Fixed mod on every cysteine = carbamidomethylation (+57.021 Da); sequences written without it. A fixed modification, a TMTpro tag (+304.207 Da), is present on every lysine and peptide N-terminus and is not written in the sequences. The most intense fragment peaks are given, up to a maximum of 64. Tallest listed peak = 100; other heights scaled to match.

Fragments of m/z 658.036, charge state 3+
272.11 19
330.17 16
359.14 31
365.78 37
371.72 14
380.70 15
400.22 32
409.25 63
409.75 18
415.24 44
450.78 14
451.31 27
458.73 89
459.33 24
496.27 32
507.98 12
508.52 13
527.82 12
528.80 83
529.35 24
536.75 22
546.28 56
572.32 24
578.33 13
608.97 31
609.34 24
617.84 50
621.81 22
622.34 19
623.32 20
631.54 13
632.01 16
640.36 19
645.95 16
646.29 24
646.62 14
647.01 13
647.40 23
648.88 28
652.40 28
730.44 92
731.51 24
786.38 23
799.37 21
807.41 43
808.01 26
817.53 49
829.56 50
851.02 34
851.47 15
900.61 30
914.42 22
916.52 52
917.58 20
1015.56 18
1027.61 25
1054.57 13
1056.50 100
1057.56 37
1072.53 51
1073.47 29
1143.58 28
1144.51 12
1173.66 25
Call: QLIAVAGTDFGVHSPR - very high, 99%
PTMs: only the fixed ones | Chemical formula: C82[13C]7H143N23[15N]2O25 | Calculated monoisotopic mass: 1971.0862 Da | Explained intensity: 44% | Cleavages seen: 11 of 15 | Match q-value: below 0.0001 | Taxon: Streptomyces formicae | Order not shown by the fragments: Q1-L2, I3-A4, G11-V12, P15-R16
Fragment assignments:
272.11 19 y_2
330.17 16 n/a
359.14 31 y_3
365.78 37 n/a
371.72 14 n/a
380.70 15 n/a
400.22 32 y_7^2
409.25 63 n/a
409.75 18 n/a
415.24 44 y_12^3 or b_5^2
450.78 14 n/a
451.31 27 n/a
458.73 89 n/a
459.33 24 n/a
496.27 32 y_4
507.98 12 n/a
508.52 13 y_9^2
527.82 12 n/a
528.80 83 n/a
529.35 24 b_2-NH3
536.75 22 y_10^2
546.28 56 b_2
572.32 24 y_11^2
578.33 13 y_5-NH3 or b_9-H2O^2
608.97 31 n/a
609.34 24 n/a
617.84 50 n/a
621.81 22 y_12^2
622.34 19 n/a
623.32 20 n/a
631.54 13 a_3
632.01 16 n/a
640.36 19 n/a
645.95 16 n/a
646.29 24 n/a
646.62 14 n/a
647.01 13 n/a
647.40 23 n/a
648.88 28 n/a
652.40 28 y_6
730.44 92 b_4
731.51 24 b_4+i
786.38 23 n/a
799.37 21 y_7
807.41 43 b_13^2
808.01 26 n/a
817.53 49 n/a
829.56 50 b_5
851.02 34 b_14^2
851.47 15 n/a
900.61 30 b_6
914.42 22 y_8
916.52 52 n/a
917.58 20 n/a
1015.56 18 y_9
1027.61 25 n/a
1054.57 13 n/a
1056.50 100 n/a
1057.56 37 n/a
1072.53 51 y_10
1073.47 29 y_10+i
1143.58 28 y_11
1144.51 12 y_11+i
1173.66 25 b_9

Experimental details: Source organism: Streptomyces formicae. Sample conditions: material: whole-cell biomass; medium: SFM agar; time: 5 days growth. Proteolysis was carried out with trypsin. For these measurements the instrument was Orbitrap Eclipse and fragmentation was done by CID. Fragments were measured at unit resolution, so match them within 0.5 m/z.